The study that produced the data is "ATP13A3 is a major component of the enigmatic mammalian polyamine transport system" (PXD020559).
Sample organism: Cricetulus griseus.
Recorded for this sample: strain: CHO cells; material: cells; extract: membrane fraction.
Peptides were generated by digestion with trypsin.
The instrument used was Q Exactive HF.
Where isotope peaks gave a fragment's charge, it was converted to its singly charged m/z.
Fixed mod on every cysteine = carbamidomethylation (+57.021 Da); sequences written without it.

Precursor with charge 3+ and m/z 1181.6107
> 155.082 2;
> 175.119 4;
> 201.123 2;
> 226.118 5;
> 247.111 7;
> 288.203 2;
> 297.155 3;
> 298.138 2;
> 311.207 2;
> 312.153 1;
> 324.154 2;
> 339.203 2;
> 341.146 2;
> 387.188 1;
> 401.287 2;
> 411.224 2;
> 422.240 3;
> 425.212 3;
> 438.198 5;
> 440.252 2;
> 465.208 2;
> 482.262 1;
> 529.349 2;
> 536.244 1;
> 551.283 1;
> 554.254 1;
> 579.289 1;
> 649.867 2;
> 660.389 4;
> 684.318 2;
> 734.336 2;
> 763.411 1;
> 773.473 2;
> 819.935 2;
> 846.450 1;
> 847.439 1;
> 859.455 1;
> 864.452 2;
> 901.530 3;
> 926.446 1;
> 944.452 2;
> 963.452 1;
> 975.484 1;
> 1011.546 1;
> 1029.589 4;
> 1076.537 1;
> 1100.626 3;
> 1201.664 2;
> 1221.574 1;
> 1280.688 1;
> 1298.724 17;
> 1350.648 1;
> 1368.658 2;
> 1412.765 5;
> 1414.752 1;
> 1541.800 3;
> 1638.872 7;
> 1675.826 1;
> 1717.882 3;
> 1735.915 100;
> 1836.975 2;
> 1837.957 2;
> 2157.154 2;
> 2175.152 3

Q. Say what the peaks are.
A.
155.08  internal-PG
175.12  y1
201.12  a2
226.12  internal-GAP
288.20  y2
297.16  internal-PAQ
298.14  b3-H2O
324.15  internal-PPE
339.20  internal-PGAL
341.15  internal-PEN
387.19  internal-SLAD
401.29  y3
411.22  b4-H2O
425.21  internal-PAQGA
438.20  internal-PPEN
440.25  internal-PGALT
482.26  b5-H2O
529.35  y4
649.87  y11++
660.39  y5
684.32  b7-H2O
773.47  y6
819.94  y14++
859.46  y15-H2O++
901.53  y7
926.45  b9-H2O
944.45  b9
1029.59  y8
1100.63  y9
1201.66  y10
1298.72  y11
1350.65  b14-H2O
1368.66  b14
1412.77  y12
1541.80  y13
1638.87  y14
1717.88  y15-H2O
1735.92  y15
1836.98  y16
2157.15  y20-H2O
2175.15  y20

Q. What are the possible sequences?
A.
1) EVSLADSIEPAQGAPGALTPPENPTAQQIMQLLR, probability 0.99

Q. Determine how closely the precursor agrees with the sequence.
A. The calculated m/z equals 1181.6102; accordingly, the error equals +0.5 ppm.